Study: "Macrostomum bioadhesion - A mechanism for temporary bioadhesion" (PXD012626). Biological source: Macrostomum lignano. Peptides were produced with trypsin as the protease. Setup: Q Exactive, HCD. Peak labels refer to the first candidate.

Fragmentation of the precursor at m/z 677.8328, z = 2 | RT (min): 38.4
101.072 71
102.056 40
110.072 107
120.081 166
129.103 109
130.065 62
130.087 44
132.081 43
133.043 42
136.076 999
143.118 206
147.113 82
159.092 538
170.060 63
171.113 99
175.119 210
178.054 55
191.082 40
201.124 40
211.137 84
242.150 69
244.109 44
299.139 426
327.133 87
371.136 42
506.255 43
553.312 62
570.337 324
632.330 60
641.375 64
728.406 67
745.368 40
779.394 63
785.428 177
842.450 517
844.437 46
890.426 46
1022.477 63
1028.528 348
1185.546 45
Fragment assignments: y1 +R 175.119, y5 570.337, y6 +A 641.375, y7 +S 728.406, y8 +G 785.428, y9 +G 842.450, y10 +W 1028.528, b2 +YY 327.133, y5-NH3 553.312, y10-NH3(2+) 506.255, a2 299.139, IQ internal 242.150, WG internal 244.109, immonium Q 101.072, immonium Y 136.076, immonium W 159.092
Suggested sequence: YYWGGSAPGIQR
Estimated confidence: secure, 99%
Mods: none
Formula: C63H87N17O17
Calculated monoisotopic mass: 1353.6466 Da
Matched intensity: 71%
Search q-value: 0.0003
Order not shown by the fragments: P8-Q11
Another precursor seems to contribute: AVYDQFGEEGLK/2 at m/z 678.33, with y1 147.113, b2 171.113, y6 632.330, y7 779.394, y9 1022.477, y10 1185.546